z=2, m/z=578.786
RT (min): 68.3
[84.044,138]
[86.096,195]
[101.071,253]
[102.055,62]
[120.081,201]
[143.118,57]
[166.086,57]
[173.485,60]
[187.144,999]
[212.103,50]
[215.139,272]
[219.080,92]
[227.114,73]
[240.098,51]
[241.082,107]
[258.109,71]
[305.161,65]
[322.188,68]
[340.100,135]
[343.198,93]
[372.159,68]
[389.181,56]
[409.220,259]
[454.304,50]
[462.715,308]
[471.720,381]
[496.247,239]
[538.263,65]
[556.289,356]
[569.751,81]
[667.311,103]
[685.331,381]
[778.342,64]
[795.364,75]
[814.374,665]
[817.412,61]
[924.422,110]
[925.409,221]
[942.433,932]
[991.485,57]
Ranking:
1. TLQEEFSRF - 0.99
Share of listed intensity explained: 84%; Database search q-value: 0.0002; Taxon: Homo sapiens; Measured neutral mass: 1155.557 Da; Order not fixed by the main ion series: T1-L2
Annotation: 166.09 -> y1; 322.19 -> y2; 409.22 -> y3; 556.29 -> y4; 685.33 -> y5; 814.37 -> y6; 942.43 -> y7; 471.72 -> y7^2; 215.14 -> b2; 343.20 -> b3; 991.49 -> b8; 496.25 -> b8^2; 305.16 -> y2-17; 924.42 -> y7-18; 925.41 -> y7-17; 462.72 -> y7-18^2; 187.14 -> a2; 240.10 -> internal QE-18; 258.11 -> internal QE; 84.04 -> imm. E-18; 86.10 -> imm. L/I; 101.07 -> imm. Q; 102.06 -> imm. E; 120.08 -> imm. F

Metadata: Taxon: Homo sapiens. The sample: run type: fraction series; strain: SK-N-MC expressing HLA-A*02:01; material: cells; health: Ewing sarcoma; treatment: interferon gamma; dose: 100 IU/mL; time: 24 h; extract: HLA class I peptides (bb7.2 immunoprecipitation); fraction: 4. The analysis was done without digesting the sample with a protease. Instrument: Orbitrap Fusion (fragmentation by HCD).